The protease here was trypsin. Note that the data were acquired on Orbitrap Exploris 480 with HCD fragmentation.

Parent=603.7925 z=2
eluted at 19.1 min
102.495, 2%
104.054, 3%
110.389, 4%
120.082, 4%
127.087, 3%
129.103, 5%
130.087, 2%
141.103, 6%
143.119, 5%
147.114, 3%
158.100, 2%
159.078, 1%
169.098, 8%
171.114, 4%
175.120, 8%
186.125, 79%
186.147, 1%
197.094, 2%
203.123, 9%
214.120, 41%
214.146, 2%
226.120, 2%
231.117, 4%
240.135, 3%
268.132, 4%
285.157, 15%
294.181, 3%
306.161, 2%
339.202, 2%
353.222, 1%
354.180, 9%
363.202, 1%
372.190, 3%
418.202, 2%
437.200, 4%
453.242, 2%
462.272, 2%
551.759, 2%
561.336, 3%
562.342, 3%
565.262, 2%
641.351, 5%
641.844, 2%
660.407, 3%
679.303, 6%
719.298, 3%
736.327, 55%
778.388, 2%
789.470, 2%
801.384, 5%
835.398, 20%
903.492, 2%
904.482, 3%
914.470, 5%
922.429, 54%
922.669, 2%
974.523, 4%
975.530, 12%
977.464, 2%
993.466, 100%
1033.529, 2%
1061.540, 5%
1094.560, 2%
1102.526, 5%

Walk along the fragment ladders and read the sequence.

Precursor m/z 603.7925, charge 2+, neutral mass 1205.570 Da.

Stepping through the y ions from the C-terminus, beginning from water plus a proton (19.018):
y1 175.120: +156.102 = R
y2 306.161: +131.041 = M
y3 437.200: +131.039 = M
y4 565.262: +128.062 = Q
y5 679.303: +114.041 = N
y6 736.327: +57.024 = G
y7 835.398: +99.071 = V
y8 922.429: +87.031 = S
y9 993.466: +71.037 = A
Last y ion to MH+: 213.11 = a gap consistent with G + R, or N + V

The b series is read from the N-terminus and starts from a proton (1.007):
b2 214.120: +213.113 = a gap consistent with G + R, or N + V
b3 285.157: +71.037 = A
b4 372.190: +87.033 = S

Result: <gap 213.113>ASVGNQMMR, incomplete where a mass is shown.

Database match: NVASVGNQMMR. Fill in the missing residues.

NV accounts for the 213.113 gap (calc. 213.111).
The peptide's calculated mass is 1205.565 Da.

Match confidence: confident, 99%
Ions assigned: 175.120 y1 +R | 306.161 y2 +M | 437.200 y3 +M | 565.262 y4 +Q | 679.303 y5 +N | 736.327 y6 +G | 835.398 y7 +V | 418.202 y7++ | 922.429 y8 +S | 993.466 y9 +A | 214.120 b2 +NV | 285.157 b3 +A | 372.190 b4 +S | 719.298 y6-NH3 | 197.094 b2-NH3 | 268.132 b3-NH3 | 354.180 b4-H2O | 186.125 a2 | 143.119 int. VA-CO | 159.078 int. AS | 171.114 int. VA | 104.054 immonium M